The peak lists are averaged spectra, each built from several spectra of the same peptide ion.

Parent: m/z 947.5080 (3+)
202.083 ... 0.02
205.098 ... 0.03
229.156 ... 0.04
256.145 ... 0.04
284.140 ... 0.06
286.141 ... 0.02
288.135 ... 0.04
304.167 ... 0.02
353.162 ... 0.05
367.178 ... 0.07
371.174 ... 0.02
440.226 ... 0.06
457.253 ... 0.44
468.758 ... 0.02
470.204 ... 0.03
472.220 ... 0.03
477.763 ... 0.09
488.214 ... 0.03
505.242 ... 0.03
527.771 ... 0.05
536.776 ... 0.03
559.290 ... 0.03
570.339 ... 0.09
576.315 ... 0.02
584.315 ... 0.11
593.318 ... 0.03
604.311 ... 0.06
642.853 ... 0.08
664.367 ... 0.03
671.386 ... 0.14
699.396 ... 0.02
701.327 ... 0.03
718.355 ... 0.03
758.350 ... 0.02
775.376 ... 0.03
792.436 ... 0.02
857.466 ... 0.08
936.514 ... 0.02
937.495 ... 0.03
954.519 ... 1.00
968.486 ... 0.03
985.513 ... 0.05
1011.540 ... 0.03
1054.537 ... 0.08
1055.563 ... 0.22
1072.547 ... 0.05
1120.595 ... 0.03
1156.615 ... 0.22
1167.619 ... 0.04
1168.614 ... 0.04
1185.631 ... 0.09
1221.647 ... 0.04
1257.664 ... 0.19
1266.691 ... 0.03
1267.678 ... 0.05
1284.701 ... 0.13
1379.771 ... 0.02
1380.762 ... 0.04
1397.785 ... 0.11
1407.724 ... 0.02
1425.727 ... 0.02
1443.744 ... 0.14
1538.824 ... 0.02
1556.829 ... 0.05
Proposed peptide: FGVSNVNGPISLVIWTTTPWTLPANR
How sure: 0.99
Chemical formula: C132H202N34O36; Backbone bonds with an ion: 19 of 25; Order taken from the database: F1-G2, S4-N5, P9-I10, P23-R26
Interpreted peaks: 457.253 -> y4; 570.339 -> y5; 671.386 -> y6; 857.466 -> y7; 954.519 -> y8; 477.763 -> y8²⁺; 1055.563 -> y9; 1156.615 -> y10; 1257.664 -> y11; 1443.744 -> y12; 1556.829 -> y13; 205.098 -> b2; 304.167 -> b3; 505.242 -> b5; 604.311 -> b6; 718.355 -> b7; 775.376 -> b8; 985.513 -> b10; 1072.547 -> b11; 1185.631 -> b12; 1284.701 -> b13; 1397.785 -> b14; 440.226 -> y4-NH3; 936.514 -> y8-H2O; 937.495 -> y8-NH3; 468.758 -> y8-H2O²⁺; 1425.727 -> y12-H2O; 1538.824 -> y13-H2O; 488.214 -> b5-NH3; 701.327 -> b7-NH3; 758.350 -> b8-NH3; 968.486 -> b10-NH3; 1054.537 -> b11-H2O; 1167.619 -> b12-H2O; 1266.691 -> b13-H2O; 1267.678 -> b13-NH3; 1379.771 -> b14-H2O; 1380.762 -> b14-NH3; 576.315 -> a6; 202.083 -> int(SN); 256.145 -> int(PW-CO); 284.140 -> int(PW); 288.135 -> int(WT); 1168.614 -> b12-H2O M+1

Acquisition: The sample originates from Escherichia coli. The data were collected using HCD fragmentation.